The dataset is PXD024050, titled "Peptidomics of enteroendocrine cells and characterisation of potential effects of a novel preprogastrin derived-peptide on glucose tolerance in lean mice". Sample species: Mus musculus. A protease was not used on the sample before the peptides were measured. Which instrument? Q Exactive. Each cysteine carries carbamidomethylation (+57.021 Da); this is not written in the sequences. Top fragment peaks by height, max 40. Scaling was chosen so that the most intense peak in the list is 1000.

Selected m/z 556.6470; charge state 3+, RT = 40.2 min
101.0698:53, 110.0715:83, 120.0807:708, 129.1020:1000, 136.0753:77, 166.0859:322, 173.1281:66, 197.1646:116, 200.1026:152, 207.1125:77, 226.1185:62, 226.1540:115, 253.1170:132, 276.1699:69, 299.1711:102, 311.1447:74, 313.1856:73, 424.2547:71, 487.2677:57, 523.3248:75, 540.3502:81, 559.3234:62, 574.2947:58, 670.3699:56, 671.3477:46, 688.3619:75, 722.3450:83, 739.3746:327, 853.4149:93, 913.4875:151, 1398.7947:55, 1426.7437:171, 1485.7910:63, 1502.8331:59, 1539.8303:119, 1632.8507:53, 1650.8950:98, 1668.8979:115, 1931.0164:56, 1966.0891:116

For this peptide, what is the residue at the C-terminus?
That is phenylalanine (F).

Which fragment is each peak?
166.0859,y1
253.1170,y2
739.3746,y6
853.4149,y7
1426.7437,y12
1539.8303,y13
540.3502,b5
1502.8331,b13
722.3450,y6-NH3
424.2547,b4-NH3
523.3248,b5-NH3
1398.7947,b12-NH3
200.1026,internal-AQ
226.1540,internal-PK
276.1699,internal-FK
299.1711,internal-AQV
313.1856,internal-IAQ
487.2677,internal-FKNP
574.2947,internal-PKFNS
101.0698,imm Q
120.0807,imm F

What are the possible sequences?
1. KIAQVFKNPKFNSF: confident, 99%

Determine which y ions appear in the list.
y1, y2, y6, y7, y12 and y13.

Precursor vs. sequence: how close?
The deviation from the calculated m/z of 556.6471 is -0.2 ppm.

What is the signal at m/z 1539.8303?
m/z 1539.8303: y13, the last 13 residues (IAQVFKNPKFNSF), charge 1+.